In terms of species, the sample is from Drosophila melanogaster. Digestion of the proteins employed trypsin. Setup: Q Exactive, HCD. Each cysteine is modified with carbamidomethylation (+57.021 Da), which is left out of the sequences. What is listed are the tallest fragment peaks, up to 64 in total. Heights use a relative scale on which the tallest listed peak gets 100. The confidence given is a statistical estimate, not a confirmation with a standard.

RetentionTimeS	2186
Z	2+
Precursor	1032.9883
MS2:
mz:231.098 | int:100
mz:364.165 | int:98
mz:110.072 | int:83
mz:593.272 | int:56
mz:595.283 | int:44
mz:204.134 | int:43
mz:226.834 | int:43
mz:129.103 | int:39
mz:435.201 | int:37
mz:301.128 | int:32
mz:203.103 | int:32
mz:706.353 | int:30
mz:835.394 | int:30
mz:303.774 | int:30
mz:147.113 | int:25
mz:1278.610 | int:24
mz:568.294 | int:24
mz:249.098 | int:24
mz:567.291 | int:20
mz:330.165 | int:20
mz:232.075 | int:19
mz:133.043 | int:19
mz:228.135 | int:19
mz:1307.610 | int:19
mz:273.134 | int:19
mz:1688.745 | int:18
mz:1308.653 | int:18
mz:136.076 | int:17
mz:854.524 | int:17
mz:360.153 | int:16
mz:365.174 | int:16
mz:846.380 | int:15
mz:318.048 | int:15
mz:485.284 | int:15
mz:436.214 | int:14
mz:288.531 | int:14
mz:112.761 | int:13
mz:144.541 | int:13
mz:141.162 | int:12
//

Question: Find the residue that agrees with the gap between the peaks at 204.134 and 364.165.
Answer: A difference of 160.031 is observed; it matches cysteine (C) with carbamidomethylation, residue mass 160.031.

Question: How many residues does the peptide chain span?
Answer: It contains 19 residues.

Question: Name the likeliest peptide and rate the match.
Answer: TEVQHYSGTNIELGTACGK [very high, 99%]

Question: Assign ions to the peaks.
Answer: 147.113 y1 +K, 204.134 y2 +G, 364.165 y3 +C, 435.201 y4 +A, 593.272 y6 +GT, 706.353 y7 +L, 835.394 y8 +E, 231.098 b2 +TE, 330.165 b3 +V, 595.283 b5 +QH, 129.103 y1-H2O, 203.103 a2, 567.291 a5, 228.135 int(VQ), 232.075 int(AC), 273.134 int(HY-CO), 301.128 int(HY), 360.153 int(SGTN), 110.072 imm(H), 133.043 imm(C(cam)), 136.076 imm(Y)

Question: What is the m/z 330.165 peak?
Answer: The ion b3 gives the peak at m/z 330.165; it corresponds to the first 3 residues (TEV), charge 1+.

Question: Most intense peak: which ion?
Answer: m/z 231.098 = b2; the first 2 residues (TE), charge 1+.